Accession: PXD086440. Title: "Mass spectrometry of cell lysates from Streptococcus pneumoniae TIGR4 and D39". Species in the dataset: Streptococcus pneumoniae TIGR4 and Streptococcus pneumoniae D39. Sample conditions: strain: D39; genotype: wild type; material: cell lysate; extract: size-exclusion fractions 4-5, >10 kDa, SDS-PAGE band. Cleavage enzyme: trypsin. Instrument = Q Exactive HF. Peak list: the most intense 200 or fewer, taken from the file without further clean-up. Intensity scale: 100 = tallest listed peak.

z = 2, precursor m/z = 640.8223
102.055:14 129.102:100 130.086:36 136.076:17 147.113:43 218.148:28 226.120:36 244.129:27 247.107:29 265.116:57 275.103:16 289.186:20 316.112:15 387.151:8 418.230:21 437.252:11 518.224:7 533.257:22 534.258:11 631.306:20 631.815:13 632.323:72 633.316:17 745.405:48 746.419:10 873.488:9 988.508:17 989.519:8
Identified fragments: 147.113 y1, 218.148 y2, 289.186 y3, 418.230 y4, 533.257 y5, 632.323 y6, 745.405 y7, 873.488 y8, 437.252 y8++, 129.102 y1-H2O, 130.086 y1-NH3, 275.103 b2-H2O, 518.224 b4-H2O, 631.306 b5-H2O, 102.055 a1, 265.116 a2, 244.129 DK internal, 316.112 DEA internal, 387.151 DEAA internal, 136.076 immonium Y, 534.258 y5 iso1
What it could be:
1) EYDKLVDEAAK - near certain, 99%
Molecular formula: C56H89N13O21 | Cleavages seen: 8 of 10 | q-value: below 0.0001 | Source protein: Oligopeptide ABC transporter, oligopeptide-binding protein AmiA (amiA, A0A0H2ZLE0) | Measured neutral mass: 1279.630 Da | Order not fixed by the main ion series: E1-D3